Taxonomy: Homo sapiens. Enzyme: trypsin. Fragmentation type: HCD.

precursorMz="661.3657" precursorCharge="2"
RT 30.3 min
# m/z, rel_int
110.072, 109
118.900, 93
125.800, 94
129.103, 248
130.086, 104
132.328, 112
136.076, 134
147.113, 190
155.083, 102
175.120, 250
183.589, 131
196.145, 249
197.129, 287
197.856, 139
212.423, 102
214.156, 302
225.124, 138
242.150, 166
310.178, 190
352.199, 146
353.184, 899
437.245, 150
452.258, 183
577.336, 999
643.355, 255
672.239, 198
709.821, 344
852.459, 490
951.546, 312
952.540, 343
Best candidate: QLQVFQPAVYK picked at isotope +1 [uncertain]; else Q[+0.9840]LQVFQPAVYK [outside chance]; else QLQ[+0.9840]VFQPAVYK [outside chance]
Species: Homo sapiens; Measured neutral mass: 1320.717 Da (M+1 peak)
Peaks accounted for under the best match: 129.103 = y1-H2O; 130.086 = y1-NH3; 136.076 = immonium Y; 147.113 = y1; 214.156 = a2; 225.124 = b2-NH3; 242.150 = b2; 310.178 = y2; 352.199 = b3-H2O; 353.184 = b3-NH3; 452.258 = b4-NH3; 577.336 = y5; 852.459 = y7; 951.546 = y8